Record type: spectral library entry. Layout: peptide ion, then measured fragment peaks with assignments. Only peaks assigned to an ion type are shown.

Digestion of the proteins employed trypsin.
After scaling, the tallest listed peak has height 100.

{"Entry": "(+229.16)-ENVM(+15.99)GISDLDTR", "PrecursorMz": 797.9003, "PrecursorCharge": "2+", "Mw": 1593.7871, "x": [112.085, 157.107, 158.090, 175.117, 230.169, 259.139, 276.166, 359.213, 445.260, 473.255, 504.277, 544.328, 572.323, 706.334, 719.360, 765.900, 776.380, 788.894, 789.391, 825.464, 876.441, 889.465, 959.477, 1027.525, 1091.520, 1172.591, 1255.638, 1319.632], "int": [1, 2, 7, 25, 10, 5, 45, 4, 2, 3, 8, 10, 3, 2, 2, 100, 1, 5, 6, 2, 2, 3, 2, 4, 4, 1, 4, 5], "annotation": ["immonium R-NH3", "y1-H2O", "y1-NH3", "y1", "cleaved tag", "y2-NH3", "y2", "b1", "a2", "b2", "y4", "a3", "b3", "y6", "b4", "p-CH4SO++", "b5", "p-H2O++", "p-NH3++", "b6-CH4SO", "y8", "b6", "b7-NH3", "b8-CH4SO", "b8", "y11-CH4SO", "b10-CH4SO", "b10"]}
Assignment confidence: 0.99

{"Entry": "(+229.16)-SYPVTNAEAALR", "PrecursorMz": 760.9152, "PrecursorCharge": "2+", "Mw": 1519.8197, "x": [136.076, 158.093, 175.117, 186.087, 216.096, 230.169, 289.205, 317.202, 430.275, 452.275, 462.255, 480.266, 577.319, 676.383, 744.399, 751.911, 752.404, 845.447, 891.475, 962.511, 1041.569, 1091.547, 1233.626], "int": [14, 20, 56, 9, 9, 20, 17, 68, 30, 19, 11, 57, 18, 23, 30, 22, 56, 26, 23, 16, 100, 9, 15], "annotation": ["immonium Y", "y1-NH3", "y1", "int. NA", "int. TN", "cleaved tag", "a1", "b1", "y4", "a2", "b2-H2O", "b2", "b3", "b4", "y7", "p-H2O++", "p-NH3++", "y8", "b6", "b7", "y10", "b8", "b10"]}
Assignment confidence: 0.99

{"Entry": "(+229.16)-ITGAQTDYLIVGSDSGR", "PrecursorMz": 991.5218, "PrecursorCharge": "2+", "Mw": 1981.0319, "x": [112.087, 136.074, 175.120, 230.169, 232.139, 319.171, 343.251, 578.250, 677.319, 700.418, 903.485, 916.496, 982.511, 1066.544], "int": [20, 21, 84, 74, 17, 31, 66, 29, 91, 28, 37, 48, 48, 100], "annotation": ["immonium R-NH3", "immonium Y", "y1", "cleaved tag", "y2", "y3", "b1", "y6", "y7", "b5", "y9", "b7", "p-H2O++", "y10"]}
Assignment confidence: 0.99

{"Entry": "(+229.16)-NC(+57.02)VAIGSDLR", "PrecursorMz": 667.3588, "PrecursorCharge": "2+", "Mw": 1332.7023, "x": [157.107, 158.091, 171.111, 175.118, 230.169, 242.077, 260.087, 271.176, 288.203, 344.212, 476.246, 504.243, 547.277, 575.316, 603.308, 646.348, 658.353, 658.850, 660.364, 674.346, 731.400, 787.432, 830.473, 844.451, 931.484, 990.503, 1029.493, 1046.510, 1159.586], "int": [4, 33, 5, 100, 47, 4, 4, 9, 66, 9, 7, 10, 5, 8, 17, 7, 7, 15, 4, 31, 10, 16, 9, 5, 6, 8, 6, 47, 5], "annotation": ["y1-H2O", "y1-NH3", "int. VA", "y1", "cleaved tag", "int. GSD-H2O", "int. GSD", "y2-NH3", "y2", "b1", "a2", "b2", "y5", "a3", "b3", "a4", "p-H2O++", "p-NH3++", "y6", "b4", "y7", "b5", "y8", "b6", "b7", "y9", "b8-NH3", "b8", "b9"]}
Assignment confidence: 0.99